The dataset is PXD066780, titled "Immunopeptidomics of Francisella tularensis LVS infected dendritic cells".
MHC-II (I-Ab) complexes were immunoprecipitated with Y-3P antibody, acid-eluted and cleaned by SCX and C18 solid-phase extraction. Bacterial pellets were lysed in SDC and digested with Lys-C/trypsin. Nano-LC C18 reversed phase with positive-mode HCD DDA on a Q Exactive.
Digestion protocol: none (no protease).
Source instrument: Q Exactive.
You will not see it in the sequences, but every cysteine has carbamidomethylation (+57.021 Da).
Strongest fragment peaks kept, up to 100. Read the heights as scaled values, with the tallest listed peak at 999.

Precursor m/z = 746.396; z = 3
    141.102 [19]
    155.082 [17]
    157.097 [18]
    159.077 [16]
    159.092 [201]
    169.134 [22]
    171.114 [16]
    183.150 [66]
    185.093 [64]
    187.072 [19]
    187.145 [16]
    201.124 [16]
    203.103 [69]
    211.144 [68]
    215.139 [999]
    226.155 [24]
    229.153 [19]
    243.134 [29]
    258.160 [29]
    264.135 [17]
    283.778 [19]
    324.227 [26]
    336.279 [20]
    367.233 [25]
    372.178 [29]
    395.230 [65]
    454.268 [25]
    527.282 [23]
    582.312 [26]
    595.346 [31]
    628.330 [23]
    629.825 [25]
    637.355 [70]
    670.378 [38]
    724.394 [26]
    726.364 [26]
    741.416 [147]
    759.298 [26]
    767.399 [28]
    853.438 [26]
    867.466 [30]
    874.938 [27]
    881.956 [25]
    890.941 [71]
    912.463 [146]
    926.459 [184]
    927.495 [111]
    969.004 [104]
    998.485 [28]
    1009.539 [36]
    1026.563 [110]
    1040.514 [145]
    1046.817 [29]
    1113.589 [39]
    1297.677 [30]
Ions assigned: 215.139 is y2 +PV | 527.282 is b5 | 628.330 is b6 +T | 741.416 is b7 +I | 927.495 is b8 +W | 1026.563 is b9 +V | 1113.589 is b10 +S | 1297.677 is b12 +PS | 724.394 is b7-NH3 | 1009.539 is b9-NH3 | 141.102 is a2 | 157.097 is internal SP-CO | 159.077 is internal EG-CO | 183.150 is internal PI-CO | 185.093 is internal SP | 187.072 is internal EG | 203.103 is internal TT | 211.144 is internal PI | 226.155 is internal PK | 243.134 is internal LE | 324.227 is internal PIL | 372.178 is internal LEE | 395.230 is internal PSPI | 582.312 is internal PILEE | 637.355 is internal PSPILE | 670.378 is internal PKETTI | 159.092 is imm. W
Possible peptides:
1. APKETTIWVSPSPILEEGSPV, probability 90%
Formula: C102H161N23O33; Calculated monoisotopic mass: 2236.1627 Da; Backbone bonds with an ion: 8 of 20; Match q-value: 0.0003; Organism: Mus musculus; Observed mass: 2236.166 Da; Residues whose order the peaks leave open: A1-T5, P11-S12, P13-S19, P20-V21